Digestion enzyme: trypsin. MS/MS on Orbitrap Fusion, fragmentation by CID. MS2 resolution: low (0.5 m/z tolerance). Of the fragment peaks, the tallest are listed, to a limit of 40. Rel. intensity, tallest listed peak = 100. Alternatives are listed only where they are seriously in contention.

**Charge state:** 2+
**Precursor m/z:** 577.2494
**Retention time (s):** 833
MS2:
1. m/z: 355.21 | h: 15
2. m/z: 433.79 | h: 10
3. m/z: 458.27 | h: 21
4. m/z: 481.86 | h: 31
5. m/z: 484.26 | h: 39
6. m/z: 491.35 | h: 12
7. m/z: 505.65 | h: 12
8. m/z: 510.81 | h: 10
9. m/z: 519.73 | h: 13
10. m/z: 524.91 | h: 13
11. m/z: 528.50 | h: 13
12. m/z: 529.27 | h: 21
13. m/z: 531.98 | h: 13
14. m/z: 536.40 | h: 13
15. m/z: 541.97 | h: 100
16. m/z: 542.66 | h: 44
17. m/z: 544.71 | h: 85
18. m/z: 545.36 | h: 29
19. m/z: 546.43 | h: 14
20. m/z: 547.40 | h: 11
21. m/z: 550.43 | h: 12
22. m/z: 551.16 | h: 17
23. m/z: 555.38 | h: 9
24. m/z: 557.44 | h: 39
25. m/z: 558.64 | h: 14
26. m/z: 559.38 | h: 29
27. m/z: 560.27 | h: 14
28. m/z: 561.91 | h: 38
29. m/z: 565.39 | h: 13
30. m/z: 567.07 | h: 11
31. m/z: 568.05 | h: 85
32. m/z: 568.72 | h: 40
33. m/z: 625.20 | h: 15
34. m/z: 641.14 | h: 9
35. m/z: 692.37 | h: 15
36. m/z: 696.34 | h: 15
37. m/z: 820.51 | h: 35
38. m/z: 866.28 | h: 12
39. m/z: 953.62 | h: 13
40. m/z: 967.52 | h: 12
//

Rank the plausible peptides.
DAM[+15.9949]QYASESK[+8.0142]
Match probability: 99%

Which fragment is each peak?
458.27 is y4+; 484.26 is y8++; 519.73 is y9++; 529.27 is y5+; 568.05 is precursor-H2O++; 625.20 is b5+; 692.37 is y6+; 696.34 is b6+; 820.51 is y7+; 967.52 is y8+

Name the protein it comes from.
Clathrin heavy chain 1 (Cltc, Q68FD5), residues 1536 to 1545 (other genes whose proteins hold it: 1).

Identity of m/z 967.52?
The peak at m/z 967.52 is assigned to y8+, which represents the last 8 residues (MQYASESK), charge 1+.

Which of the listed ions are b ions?
b5 and b6.